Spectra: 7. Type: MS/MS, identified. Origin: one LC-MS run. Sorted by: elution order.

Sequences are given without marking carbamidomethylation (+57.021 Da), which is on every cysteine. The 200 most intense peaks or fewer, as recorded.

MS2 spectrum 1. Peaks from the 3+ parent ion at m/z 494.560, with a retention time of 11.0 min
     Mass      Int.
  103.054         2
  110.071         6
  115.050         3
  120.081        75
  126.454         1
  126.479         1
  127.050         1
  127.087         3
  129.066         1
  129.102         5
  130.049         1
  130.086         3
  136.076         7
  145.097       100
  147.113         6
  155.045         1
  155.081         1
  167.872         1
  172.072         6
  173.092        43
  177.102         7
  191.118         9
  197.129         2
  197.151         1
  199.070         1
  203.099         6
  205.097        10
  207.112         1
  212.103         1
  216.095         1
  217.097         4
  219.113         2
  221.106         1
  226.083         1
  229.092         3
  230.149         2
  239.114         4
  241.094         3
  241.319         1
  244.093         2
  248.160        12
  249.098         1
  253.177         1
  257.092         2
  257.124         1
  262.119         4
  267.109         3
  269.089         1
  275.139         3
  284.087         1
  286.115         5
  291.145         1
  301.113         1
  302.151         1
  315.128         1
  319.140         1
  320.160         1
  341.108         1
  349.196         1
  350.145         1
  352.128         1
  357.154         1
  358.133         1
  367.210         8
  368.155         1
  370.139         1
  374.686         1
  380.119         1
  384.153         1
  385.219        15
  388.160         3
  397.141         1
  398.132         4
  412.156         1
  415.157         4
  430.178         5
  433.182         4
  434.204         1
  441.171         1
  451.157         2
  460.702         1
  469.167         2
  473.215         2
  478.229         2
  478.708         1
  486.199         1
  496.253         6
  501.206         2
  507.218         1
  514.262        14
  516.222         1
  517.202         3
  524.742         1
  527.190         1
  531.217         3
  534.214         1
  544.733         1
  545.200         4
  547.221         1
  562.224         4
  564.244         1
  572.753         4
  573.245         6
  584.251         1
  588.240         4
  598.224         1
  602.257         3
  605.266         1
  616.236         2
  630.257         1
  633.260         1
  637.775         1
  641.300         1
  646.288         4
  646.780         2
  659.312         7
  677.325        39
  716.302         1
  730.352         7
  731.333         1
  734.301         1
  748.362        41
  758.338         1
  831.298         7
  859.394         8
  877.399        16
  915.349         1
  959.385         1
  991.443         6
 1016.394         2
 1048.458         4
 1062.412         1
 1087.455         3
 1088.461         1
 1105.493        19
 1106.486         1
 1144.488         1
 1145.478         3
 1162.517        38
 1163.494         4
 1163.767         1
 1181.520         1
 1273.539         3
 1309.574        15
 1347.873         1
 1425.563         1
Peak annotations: 110.071 [imm H] | 115.050 [GG internal] | 120.081 [imm F] | 129.102 [y1-18] | 130.086 [y1-17] | 136.076 [imm Y] | 145.097 [a2] | 147.113 [y1] | 155.081 [b2-18] | 172.072 [GN internal] | 173.092 [b2] | 177.102 [FG-28 internal] | 191.118 [AF-28 internal] | 205.097 [FG internal] | 219.113 [AF internal] | 226.083 [NE-18 internal] | 229.092 [GGN internal] | 230.149 [y2-18] | 239.114 [HT internal] | 244.093 [NE internal] | 248.160 [y2] | 249.098 [EH-18 internal] | 262.119 [FGG internal] | 267.109 [EH internal] | 286.115 [GGGN internal] | 301.113 [GNE internal] | 302.151 [b3-18] | 315.128 [NEA internal] | 319.140 [FGGG internal] | 320.160 [b3] | 350.145 [EHT-18 internal] | 358.133 [GGNE internal] | 367.210 [y3-18] | 368.155 [EHT internal] | 374.686 [y6(2+)] | 385.219 [y3] | 434.204 [b5] | 473.215 [b6-18] | 496.253 [y4-18] | 501.206 [AYEH internal] | 514.262 [y4] | 516.222 [y9-17(2+)] | 524.742 [y9(2+)] | 531.217 [YEHT internal] | 544.733 [y10-17(2+)] | 572.753 [y11-18(2+)] | 573.245 [y11-17(2+)] | 588.240 [b7-17] | 605.266 [b7] | 646.288 [y12-18(2+)] | 646.780 [y12-17(2+)] | 659.312 [y5-18] | 677.325 [y5] | 716.302 [b8-18] | 730.352 [y6-18] | 731.333 [y6-17] | 734.301 [b8] | 748.362 [y6] | 859.394 [y7-18] | 877.399 [y7] | 991.443 [y8] | 1048.458 [y9] | 1105.493 [y10] | 1144.488 [y11-18] | 1145.478 [y11-17] | 1162.517 [y11] | 1309.574 [y12]
Putative IDs:
  TAFGGGNEAYEHTK: 0.99
Elemental formula: C64H92N18O23
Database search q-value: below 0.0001
Taxon: Sordaria macrospora

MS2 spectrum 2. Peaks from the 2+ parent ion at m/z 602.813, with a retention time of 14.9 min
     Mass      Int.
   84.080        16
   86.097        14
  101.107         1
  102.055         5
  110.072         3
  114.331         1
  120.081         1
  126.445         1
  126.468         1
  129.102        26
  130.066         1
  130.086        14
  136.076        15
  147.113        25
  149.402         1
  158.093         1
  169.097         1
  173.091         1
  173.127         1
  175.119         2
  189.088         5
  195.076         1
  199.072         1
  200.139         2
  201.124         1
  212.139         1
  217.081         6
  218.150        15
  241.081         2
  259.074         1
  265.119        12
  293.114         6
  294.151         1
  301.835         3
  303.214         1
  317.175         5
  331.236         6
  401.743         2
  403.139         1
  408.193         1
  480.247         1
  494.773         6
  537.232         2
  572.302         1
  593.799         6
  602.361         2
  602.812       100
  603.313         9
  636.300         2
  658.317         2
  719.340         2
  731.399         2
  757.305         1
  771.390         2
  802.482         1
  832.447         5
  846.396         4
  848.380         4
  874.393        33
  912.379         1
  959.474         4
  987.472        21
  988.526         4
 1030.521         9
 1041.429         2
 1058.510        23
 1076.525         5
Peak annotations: 84.080 [imm K-17] | 86.097 [imm L/I] | 101.107 [imm K] | 102.055 [imm E] | 129.102 [y1-18] | 130.086 [y1-17] | 147.113 [y1] | 189.088 [a2] | 199.072 [b2-18] | 200.139 [y2-18] | 201.124 [y2-17] | 217.081 [b2] | 218.150 [y2] | 331.236 [y3] | 401.743 [y7(2+)] | 403.139 [b4] | 494.773 [y9(2+)] | 593.799 [parent-18(2+)] | 602.812 [parent(2+)] | 603.313 [parent(2+) iso1] | 658.317 [b6] | 802.482 [y7] | 846.396 [a8] | 874.393 [b8] | 959.474 [a9] | 987.472 [b9] | 988.526 [y9] | 1030.521 [a10] | 1058.510 [b10]
Putative IDs:
  SEADRVSELAK: 0.99
Elemental formula: C49H85N15O20
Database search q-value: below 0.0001
Taxon: Sordaria macrospora

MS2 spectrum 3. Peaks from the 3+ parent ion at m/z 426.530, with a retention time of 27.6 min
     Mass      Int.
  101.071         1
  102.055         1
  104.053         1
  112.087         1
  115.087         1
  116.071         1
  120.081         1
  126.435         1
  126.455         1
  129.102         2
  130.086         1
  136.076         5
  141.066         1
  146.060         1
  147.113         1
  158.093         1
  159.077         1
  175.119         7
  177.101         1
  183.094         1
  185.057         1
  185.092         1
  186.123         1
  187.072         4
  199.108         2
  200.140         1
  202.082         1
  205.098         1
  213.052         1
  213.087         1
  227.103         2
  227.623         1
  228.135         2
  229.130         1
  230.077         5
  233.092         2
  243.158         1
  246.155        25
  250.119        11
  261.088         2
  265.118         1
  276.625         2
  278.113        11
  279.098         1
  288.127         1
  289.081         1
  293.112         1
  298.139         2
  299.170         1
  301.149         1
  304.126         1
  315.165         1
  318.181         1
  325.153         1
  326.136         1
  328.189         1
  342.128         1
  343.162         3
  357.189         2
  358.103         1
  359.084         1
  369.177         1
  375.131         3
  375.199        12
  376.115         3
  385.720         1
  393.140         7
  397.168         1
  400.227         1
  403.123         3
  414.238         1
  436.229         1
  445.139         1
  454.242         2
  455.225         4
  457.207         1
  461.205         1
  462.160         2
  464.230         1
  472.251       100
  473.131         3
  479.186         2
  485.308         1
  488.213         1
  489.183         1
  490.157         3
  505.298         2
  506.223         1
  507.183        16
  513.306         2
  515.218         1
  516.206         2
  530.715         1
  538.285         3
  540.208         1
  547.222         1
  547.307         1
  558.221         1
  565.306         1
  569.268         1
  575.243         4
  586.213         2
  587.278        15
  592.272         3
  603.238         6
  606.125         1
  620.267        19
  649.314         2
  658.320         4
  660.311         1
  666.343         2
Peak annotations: 102.055 [imm E] | 112.087 [imm R-17] | 136.076 [imm Y] | 158.093 [y1-17] | 159.077 [AD-28 internal] | 175.119 [y1] | 185.092 [DP-28 internal] | 187.072 [AD internal] | 199.108 [PE-28 internal] | 200.140 [NL-28 internal] | 202.082 [DN-28 internal] | 213.087 [DP internal] | 227.103 [PE internal] | 227.623 [y4-18(2+)] | 228.135 [NL internal] | 229.130 [y2-17] | 230.077 [DN internal] | 246.155 [y2] | 250.119 [a2] | 261.088 [b2-17] | 278.113 [b2] | 279.098 [YD internal] | 298.139 [PEA internal] | 299.170 [NLA internal] | 342.128 [DPE internal] | 343.162 [DNL internal] | 357.189 [y3-18] | 375.131 [b3-18] | 375.199 [y3] | 376.115 [b3-17] | 393.140 [b3] | 454.242 [y4-18] | 455.225 [y4-17] | 472.251 [y4] | 479.186 [a4] | 490.157 [b4-17] | 506.223 [YDNL internal] | 507.183 [b4] | 569.268 [y5-18] | 587.278 [y5] | 592.272 [a5] | 603.238 [b5-17] | 620.267 [b5] | 658.320 [y6]
Putative IDs:
  NYDNLADPEAR: 0.99
Elemental formula: C53H80N16O21
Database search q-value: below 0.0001
Taxon: Sordaria macrospora
Probably co-isolated: GKDLVVQYEVK (3+, m/z 426.57): 147.113 [y1] | 186.123 [b2] | 301.149 [b3] | 414.238 [b4] | 513.306 [b5] | 538.285 [y4] | 666.343 [y5]

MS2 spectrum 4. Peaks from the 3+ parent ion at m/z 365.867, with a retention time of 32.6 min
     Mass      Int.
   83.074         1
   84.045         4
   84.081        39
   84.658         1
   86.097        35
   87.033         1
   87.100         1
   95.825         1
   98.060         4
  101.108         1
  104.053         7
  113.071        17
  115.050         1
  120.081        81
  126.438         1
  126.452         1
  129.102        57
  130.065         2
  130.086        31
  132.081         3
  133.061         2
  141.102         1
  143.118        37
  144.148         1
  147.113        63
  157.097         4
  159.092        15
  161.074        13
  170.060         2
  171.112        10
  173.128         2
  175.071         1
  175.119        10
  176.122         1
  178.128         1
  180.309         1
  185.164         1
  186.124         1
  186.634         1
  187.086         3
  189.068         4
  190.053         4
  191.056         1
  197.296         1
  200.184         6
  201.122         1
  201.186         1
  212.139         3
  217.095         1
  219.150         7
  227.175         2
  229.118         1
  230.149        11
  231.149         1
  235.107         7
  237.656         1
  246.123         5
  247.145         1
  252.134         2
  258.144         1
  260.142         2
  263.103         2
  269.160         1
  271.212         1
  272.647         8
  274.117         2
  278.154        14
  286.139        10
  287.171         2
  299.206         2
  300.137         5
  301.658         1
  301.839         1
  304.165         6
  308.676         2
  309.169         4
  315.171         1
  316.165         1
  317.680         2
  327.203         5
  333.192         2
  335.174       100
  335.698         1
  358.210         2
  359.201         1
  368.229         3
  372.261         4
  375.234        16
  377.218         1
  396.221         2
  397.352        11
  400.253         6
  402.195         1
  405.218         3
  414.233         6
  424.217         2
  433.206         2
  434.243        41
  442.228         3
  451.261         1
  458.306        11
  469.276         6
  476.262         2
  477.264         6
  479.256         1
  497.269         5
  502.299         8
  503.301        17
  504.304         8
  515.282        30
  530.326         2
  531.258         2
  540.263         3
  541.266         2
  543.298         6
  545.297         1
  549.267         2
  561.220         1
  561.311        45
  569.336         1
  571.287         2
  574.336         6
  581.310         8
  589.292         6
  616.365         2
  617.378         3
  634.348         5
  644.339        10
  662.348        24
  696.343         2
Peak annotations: 84.081 [imm K-17] | 86.097 [imm L/I] | 87.100 [imm L/I iso1] | 101.108 [imm K] | 104.053 [imm M] | 120.081 [imm F] | 129.102 [y1-18] | 130.086 [y1-17] | 143.118 [GL-28 internal] | 147.113 [y1] | 157.097 [VG internal] | 161.074 [GM-28 internal] | 171.112 [GL internal] | 186.124 [KG internal] | 189.068 [GM internal] | 201.122 [LD-28 internal] | 212.139 [b2-18] | 219.150 [FV-28 internal] | 229.118 [LD internal] | 230.149 [b2] | 235.107 [DF-28 internal] | 247.145 [FV internal] | 258.144 [b5(2+)] | 260.142 [y2-18] | 263.103 [DF internal] | 269.160 [b3-18] | 278.154 [y2] | 286.139 [GLD internal] | 287.171 [b3] | 299.206 [KGL internal] | 304.165 [FVG internal] | 335.174 [y3] | 372.261 [a4] | 400.253 [b4] | 405.218 [y7(2+)] | 414.233 [KGLD internal] | 433.206 [GLDF internal] | 434.243 [y4] | 497.269 [b5-18] | 515.282 [b5] | 581.310 [y5] | 644.339 [b6-18] | 662.348 [b6] | 696.343 [y6]
Putative IDs:
  TKGLDFVGMK: 0.99
Elemental formula: C49H82N12O14S
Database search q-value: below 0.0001
Taxon: Sordaria macrospora

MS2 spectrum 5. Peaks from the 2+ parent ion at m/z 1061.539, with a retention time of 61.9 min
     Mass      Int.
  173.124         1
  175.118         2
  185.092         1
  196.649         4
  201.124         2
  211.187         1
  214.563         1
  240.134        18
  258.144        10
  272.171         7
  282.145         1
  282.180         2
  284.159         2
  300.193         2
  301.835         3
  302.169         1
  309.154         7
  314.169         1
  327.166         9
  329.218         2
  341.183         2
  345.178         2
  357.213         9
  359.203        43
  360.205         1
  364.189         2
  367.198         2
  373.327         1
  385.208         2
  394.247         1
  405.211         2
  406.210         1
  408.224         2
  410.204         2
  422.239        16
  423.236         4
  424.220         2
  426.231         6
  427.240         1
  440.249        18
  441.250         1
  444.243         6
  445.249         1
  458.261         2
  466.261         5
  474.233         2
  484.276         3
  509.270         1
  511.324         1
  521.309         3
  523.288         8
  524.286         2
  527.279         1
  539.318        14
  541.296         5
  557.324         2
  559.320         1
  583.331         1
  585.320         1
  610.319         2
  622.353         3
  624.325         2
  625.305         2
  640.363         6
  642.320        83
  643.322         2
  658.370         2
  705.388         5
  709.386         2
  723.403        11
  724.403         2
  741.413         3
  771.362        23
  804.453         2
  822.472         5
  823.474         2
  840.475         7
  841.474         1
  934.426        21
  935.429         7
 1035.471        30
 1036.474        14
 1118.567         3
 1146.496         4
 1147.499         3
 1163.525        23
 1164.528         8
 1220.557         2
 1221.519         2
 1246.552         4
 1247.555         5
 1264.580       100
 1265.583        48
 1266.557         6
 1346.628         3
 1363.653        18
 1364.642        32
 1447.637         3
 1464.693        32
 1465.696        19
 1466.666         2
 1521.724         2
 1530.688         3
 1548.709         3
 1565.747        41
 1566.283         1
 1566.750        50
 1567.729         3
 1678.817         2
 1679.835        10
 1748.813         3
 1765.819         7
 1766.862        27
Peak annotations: 175.118 [y1] | 185.092 [SP internal] | 201.124 [SI internal] | 240.134 [b3-18] | 258.144 [b3] | 272.171 [y2] | 282.180 [SIV-18 internal] | 284.159 [SIT-18 internal] | 300.193 [SIV internal] | 302.169 [SIT internal] | 329.218 [a4] | 357.213 [b4] | 359.203 [y3] | 360.205 [y3 iso1] | 426.231 [b5-18] | 444.243 [b5] | 445.249 [b5 iso1] | 474.233 [y4] | 539.318 [b6-18] | 557.324 [b6] | 640.363 [b7-18] | 642.320 [y6] | 643.322 [y6 iso1] | 658.370 [b7] | 741.413 [b8-18] | 771.362 [y7] | 840.475 [b9-18] | 841.474 [b9-18 iso1] | 934.426 [y8] | 935.429 [y8 iso1] | 1035.471 [y9] | 1036.474 [y9 iso1] | 1146.496 [y10-17] | 1147.499 [y10-17 iso1] | 1163.525 [y10] | 1164.528 [y10 iso1] | 1246.552 [y11-18] | 1247.555 [y11-17] | 1264.580 [y11] | 1265.583 [y11 iso1] | 1346.628 [y12-17] | 1363.653 [y12] | 1464.693 [y13] | 1465.696 [y13 iso1] | 1548.709 [y14-17] | 1565.747 [y14] | 1566.750 [y14 iso1] | 1678.817 [y15] | 1748.813 [y16-17]
Putative IDs:
  GSIVSITTVTQTYEPADSPR: 0.99
Elemental formula: C91H148N24O34
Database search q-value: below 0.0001
Taxon: Sordaria macrospora

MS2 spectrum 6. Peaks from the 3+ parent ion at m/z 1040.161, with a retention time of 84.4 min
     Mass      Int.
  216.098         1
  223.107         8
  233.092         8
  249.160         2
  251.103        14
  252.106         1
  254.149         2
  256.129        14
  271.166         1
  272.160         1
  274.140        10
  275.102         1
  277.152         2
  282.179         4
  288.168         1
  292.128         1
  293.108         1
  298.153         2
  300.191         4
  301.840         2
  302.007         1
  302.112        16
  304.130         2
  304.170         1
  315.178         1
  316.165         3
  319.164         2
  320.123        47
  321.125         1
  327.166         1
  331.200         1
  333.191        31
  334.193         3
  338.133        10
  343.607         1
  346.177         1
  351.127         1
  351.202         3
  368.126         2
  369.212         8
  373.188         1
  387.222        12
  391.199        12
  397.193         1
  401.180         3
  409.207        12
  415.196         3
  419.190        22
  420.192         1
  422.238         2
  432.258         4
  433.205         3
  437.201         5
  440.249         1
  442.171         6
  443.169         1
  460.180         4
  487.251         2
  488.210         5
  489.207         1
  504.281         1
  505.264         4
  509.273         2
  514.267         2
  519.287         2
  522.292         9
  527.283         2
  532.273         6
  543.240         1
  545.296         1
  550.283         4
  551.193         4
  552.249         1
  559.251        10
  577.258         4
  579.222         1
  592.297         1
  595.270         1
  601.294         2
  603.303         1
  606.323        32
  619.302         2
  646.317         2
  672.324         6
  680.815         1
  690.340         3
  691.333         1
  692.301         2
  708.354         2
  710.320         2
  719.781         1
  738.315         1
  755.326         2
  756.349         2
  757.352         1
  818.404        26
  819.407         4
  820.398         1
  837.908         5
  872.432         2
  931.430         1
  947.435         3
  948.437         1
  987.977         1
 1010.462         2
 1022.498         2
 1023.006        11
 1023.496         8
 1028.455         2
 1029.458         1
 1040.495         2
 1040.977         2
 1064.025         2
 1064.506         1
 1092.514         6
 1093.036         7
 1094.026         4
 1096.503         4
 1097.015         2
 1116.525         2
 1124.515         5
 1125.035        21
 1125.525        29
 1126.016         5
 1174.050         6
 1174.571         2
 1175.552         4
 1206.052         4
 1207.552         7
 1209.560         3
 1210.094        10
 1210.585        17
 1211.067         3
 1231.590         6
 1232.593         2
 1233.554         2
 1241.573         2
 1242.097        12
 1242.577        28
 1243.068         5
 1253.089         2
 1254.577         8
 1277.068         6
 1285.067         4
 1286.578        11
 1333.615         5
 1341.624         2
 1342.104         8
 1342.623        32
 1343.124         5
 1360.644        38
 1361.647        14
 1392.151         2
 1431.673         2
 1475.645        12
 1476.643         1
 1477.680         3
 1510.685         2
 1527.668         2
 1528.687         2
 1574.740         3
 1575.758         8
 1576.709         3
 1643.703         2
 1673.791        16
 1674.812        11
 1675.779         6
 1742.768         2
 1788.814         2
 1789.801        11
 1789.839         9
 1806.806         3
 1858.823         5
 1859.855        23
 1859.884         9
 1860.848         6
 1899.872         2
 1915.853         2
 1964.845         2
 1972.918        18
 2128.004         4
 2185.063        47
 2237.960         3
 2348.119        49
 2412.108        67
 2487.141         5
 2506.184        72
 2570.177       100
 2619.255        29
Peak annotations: 223.107 [a2] | 233.092 [b2-18] | 251.103 [b2] | 252.106 [b2 iso1] | 254.149 [LSA-18 internal] | 256.129 [SSV-18 internal] | 272.160 [LSA internal] | 274.140 [SSV internal] | 282.179 [SVL-18 internal] | 292.128 [AYG internal] | 300.191 [SVL internal] | 315.178 [y2-18] | 316.165 [y2-17] | 320.123 [b3-18] | 321.125 [b3-18 iso1] | 333.191 [y2] | 334.193 [y2 iso1] | 338.133 [b3] | 368.126 [YGM(ox) internal] | 387.222 [SSVL internal] | 409.207 [a4] | 419.190 [b4-18] | 420.192 [b4-18 iso1] | 432.258 [y3] | 437.201 [b4] | 519.287 [y4] | 522.292 [a5] | 532.273 [b5-18] | 550.283 [b5] | 606.323 [y5] | 619.302 [b6-18] | 672.324 [y11-17(2+)] | 680.815 [y11(2+)] | 690.340 [b7-18] | 708.354 [b7] | 818.404 [y7] | 819.407 [y7 iso1] | 947.435 [y8] | 948.437 [y8 iso1] | 1022.498 [b19(2+)] | 1124.515 [y20(2+)] | 1174.050 [y21-64(2+)] | 1206.052 [y21(2+)] | 1231.590 [y10] | 1232.593 [y10 iso1] | 1241.573 [y22(2+)] | 1253.089 [y23-64(2+)] | 1285.067 [y23(2+)] | 1341.624 [y24(2+)] | 1342.623 [y11-18] | 1360.644 [y11] | 1361.647 [y11 iso1] | 1475.645 [y12] | 1476.643 [y12 iso1] | 1477.680 [b27-18(2+)] | 1574.740 [y13] | 1673.791 [y14] | 1788.814 [y15] | 1859.884 [y16] | 1972.918 [y17]
Putative IDs:
  YSSVLSAYGM(ox)ALADVVDERQEPDSSVWK: 0.99
Elemental formula: C136H208N34O48S
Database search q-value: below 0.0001
Taxon: Sordaria macrospora

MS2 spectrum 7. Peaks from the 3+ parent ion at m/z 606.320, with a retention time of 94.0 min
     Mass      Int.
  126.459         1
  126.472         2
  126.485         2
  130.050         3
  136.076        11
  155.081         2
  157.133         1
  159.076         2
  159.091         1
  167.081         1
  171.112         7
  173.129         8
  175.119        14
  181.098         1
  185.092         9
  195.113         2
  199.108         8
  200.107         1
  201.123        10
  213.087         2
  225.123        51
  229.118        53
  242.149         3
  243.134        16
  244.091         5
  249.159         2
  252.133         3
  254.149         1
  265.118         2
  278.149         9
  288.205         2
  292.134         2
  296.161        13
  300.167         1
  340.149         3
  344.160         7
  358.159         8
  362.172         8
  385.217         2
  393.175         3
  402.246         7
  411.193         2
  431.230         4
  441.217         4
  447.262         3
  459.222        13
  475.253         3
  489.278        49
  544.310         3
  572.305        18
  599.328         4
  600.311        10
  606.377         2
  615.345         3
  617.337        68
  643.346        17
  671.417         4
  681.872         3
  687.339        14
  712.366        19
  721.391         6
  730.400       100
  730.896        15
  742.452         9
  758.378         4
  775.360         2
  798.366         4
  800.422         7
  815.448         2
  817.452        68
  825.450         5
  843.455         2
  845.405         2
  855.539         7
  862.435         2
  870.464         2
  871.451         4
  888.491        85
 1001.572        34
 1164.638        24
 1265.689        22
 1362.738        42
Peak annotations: 130.050 [b1] | 136.076 [imm Y] | 159.076 [AS internal] | 171.112 [PT-28 internal] | 173.129 [SL-28 internal] | 175.119 [y1] | 181.098 [PT-18 internal] | 185.092 [DP-28 internal] | 195.113 [PP internal] | 199.108 [PT internal] | 201.123 [SL internal] | 213.087 [DP internal] | 225.123 [b2-18] | 229.118 [LD internal] | 242.149 [LQ internal] | 243.134 [b2] | 265.118 [TY internal] | 278.149 [PPT-18 internal] | 288.205 [y2] | 296.161 [PPT internal] | 300.167 [y5-18(2+)] | 340.149 [b3-18] | 344.160 [PTY-18 internal] | 358.159 [b3] | 362.172 [PTY internal] | 385.217 [y3-17] | 402.246 [y3] | 459.222 [PPTY internal] | 475.253 [PTYL internal] | 489.278 [y4] | 572.305 [PPTYL internal] | 599.328 [y5-18] | 600.311 [parent-18(3+)] | 617.337 [y5] | 643.346 [PPTYLA internal] | 681.872 [y12(2+)] | 721.391 [y13-18(2+)] | 730.400 [y13(2+)] | 730.896 [y13(2+) iso1] | 798.366 [b7-18] | 800.422 [y7-17] | 817.452 [y7] | 888.491 [y8] | 1001.572 [y9] | 1164.638 [y10] | 1265.689 [y11] | 1362.738 [y12]
Putative IDs:
  (ac)-SLDPPTYLASLQSNIR: 0.99
Elemental formula: C80H129N21O27
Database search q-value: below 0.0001
Taxon: Sordaria macrospora

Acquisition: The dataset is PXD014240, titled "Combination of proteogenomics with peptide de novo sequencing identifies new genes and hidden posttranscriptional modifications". The specimen is from Sordaria macrospora. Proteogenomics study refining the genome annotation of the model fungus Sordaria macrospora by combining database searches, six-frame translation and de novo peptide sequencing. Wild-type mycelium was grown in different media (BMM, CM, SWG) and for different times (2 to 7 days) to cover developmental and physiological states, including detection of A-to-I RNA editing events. For digestion, trypsin was used.